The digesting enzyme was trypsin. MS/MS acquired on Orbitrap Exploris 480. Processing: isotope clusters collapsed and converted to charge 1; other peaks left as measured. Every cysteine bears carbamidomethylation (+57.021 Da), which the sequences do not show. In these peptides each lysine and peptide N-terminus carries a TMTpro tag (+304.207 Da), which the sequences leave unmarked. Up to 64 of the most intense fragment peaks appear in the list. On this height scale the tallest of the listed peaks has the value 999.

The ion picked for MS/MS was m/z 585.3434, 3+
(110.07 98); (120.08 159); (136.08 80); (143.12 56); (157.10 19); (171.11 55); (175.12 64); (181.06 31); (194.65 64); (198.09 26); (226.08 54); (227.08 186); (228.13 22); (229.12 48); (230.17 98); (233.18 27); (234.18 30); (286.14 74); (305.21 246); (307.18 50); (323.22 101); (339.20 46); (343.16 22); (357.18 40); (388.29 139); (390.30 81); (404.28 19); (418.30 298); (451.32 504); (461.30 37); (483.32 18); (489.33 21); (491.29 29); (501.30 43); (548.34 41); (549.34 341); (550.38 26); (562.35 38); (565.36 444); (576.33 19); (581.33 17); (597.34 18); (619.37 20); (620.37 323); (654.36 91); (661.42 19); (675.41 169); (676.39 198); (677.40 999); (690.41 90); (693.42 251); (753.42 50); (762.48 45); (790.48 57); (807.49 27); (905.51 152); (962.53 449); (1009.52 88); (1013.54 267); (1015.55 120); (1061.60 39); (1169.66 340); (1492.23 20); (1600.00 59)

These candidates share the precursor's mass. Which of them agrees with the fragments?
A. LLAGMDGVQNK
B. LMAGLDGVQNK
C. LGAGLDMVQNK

B = LMAGLDGVQNK. b and y ions that find a matching peak: 8 for A, 11 for B and 7 for C.

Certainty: 99%
Identified fragments:
m/z 677.40: b4
m/z 451.32: y1
m/z 962.53: b7
m/z 565.36: y2
m/z 549.34: b2
m/z 620.37: b3
m/z 418.30: b1
m/z 693.42: y3
m/z 305.21: tag ion
m/z 676.39: y3-17
m/z 675.41: y3-18
m/z 905.51: b6
m/z 390.30: a1
m/z 286.14: int. GLD
m/z 790.48: b5
m/z 143.12: int. GL-28
m/z 171.11: int. GL
m/z 229.12: int. LD
m/z 762.48: a5
m/z 548.34: y2-17
m/z 357.18: int. AGLD
m/z 1061.60: b8
m/z 228.13: int. VQ
m/z 343.16: int. GLDG
m/z 157.10: int. GV